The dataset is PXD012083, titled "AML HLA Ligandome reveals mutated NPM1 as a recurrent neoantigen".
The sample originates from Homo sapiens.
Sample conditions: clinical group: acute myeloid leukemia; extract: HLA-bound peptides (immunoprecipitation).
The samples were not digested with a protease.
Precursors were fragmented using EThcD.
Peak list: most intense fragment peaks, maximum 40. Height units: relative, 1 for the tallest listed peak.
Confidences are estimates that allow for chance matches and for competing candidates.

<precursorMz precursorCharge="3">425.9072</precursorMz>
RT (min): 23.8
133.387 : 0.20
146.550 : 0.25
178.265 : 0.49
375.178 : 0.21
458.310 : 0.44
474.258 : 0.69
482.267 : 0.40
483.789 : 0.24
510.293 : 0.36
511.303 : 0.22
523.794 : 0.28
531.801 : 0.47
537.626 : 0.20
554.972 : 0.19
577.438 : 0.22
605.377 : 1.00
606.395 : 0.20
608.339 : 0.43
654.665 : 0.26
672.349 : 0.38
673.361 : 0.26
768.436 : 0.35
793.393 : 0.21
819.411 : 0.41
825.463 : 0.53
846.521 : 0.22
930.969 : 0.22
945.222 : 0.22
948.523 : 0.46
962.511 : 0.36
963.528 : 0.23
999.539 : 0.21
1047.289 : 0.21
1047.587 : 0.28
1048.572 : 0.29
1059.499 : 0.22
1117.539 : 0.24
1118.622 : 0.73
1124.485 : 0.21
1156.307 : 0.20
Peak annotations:
  963.528 y(7)
  482.267 y(7)++
  531.801 y(8)++ +V
  672.349 z(5)
  819.411 z(6) +F
  474.258 z(7)++ +K
  523.794 z(8)++ +V
  458.310 c(4)
  605.377 c(5) +F
  768.436 c(6) +Y
  825.463 c(7) +G
  1118.622 c(9) +HR
  510.293 z(4)+H
  948.523 z(7)+H
  1047.587 z(8)+H
Sequence: NVVKFYGHRR - confident, 99%
Formula: C58H90N20O13
Calculated monoisotopic mass: 1274.6996 Da
Error: +0.1 ppm
Intensity explained: 53%
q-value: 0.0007
Source protein: Serine/threonine-protein kinase Chk1 (CHEK1, O14757)
Position in protein: 66-75
Protein's organism: Homo sapiens
Measured neutral mass: 1274.700 Da
Stretches of unproven order: N1-V2, H8-R9